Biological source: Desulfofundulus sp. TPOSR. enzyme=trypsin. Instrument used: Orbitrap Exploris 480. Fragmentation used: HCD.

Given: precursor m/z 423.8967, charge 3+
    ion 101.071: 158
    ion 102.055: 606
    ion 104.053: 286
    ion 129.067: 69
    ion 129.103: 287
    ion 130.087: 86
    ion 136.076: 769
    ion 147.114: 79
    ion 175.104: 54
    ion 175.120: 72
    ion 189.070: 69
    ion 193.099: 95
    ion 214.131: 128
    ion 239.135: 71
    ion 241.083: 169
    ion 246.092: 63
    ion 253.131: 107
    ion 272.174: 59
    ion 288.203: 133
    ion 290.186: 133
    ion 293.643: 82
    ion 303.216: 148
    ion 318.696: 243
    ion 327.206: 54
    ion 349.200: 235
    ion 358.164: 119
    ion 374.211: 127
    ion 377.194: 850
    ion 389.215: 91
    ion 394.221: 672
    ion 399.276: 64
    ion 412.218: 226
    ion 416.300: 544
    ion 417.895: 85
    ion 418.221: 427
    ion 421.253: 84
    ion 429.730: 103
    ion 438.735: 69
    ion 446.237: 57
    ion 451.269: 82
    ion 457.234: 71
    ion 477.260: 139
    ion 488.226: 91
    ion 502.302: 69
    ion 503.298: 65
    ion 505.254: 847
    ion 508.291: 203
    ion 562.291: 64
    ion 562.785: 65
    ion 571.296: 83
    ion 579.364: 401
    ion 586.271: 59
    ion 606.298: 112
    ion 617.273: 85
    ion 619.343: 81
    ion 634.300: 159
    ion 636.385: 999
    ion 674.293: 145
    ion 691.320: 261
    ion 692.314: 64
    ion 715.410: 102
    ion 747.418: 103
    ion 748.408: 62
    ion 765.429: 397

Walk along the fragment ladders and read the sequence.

In neutral form, the 3+ precursor at m/z 423.8967 has a mass of 1268.668 Da.

y series (read from the C-terminus; start 19.018, water plus a proton):
y1 147.114: +128.096 = K
y2 303.216: +156.102 = R
y3 416.300: +113.084 = L/I
y4 579.364: +163.064 = Y
y5 636.385: +57.021 = G
y6 765.429: +129.044 = E
The last y ion falls 504.25 short of MH+, which corresponds to residues not identified by this step

Here is the b series, read from the N-terminus and starting from a proton (1.007):
b2 214.131: +213.124 = a gap that may be G + R, or N + V (this step gives no order)
b3 377.194: +163.063 = Y
b4 505.254: +128.060 = Q
b5 634.300: +129.046 = E
b6 691.320: +57.020 = G

Reading, N- to C-terminus: [gap 213.124]YQEGYLRK (unresolved stretches are given as masses). Any L could be I.

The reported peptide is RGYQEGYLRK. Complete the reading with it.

Gap 213.124 -> RG (213.123)
Whole peptide: calculated 1268.663 Da, measured 1268.668.

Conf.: near certain
Peak identities:
- y_1, 147.114
- y_2, 303.216
- y_3, 416.300
- y_4, 579.364
- y_4^2, 290.186
- y_5, 636.385
- y_5^2, 318.696
- y_6, 765.429
- b_2, 214.131
- b_3, 377.194
- b_4, 505.254
- b_4^2, 253.131
- b_5, 634.300
- b_6, 691.320
- b_9^2, 562.291
- y_1-18, 129.103
- y_1-17, 130.087
- y_3-17, 399.276
- y_6-18, 747.418
- y_6-17, 748.408
- y_6-18^2, 374.211
- y_7-17^2, 438.735
- b_4-17, 488.226
- b_5-17, 617.273
- b_6-17, 674.293
- a_3, 349.200
- a_4, 477.260
- a_5, 606.298
- precursor-18^3, 417.895
- precursor-17^3, 418.221
- immonium Q, 101.071
- immonium E, 102.055
- immonium Y, 136.076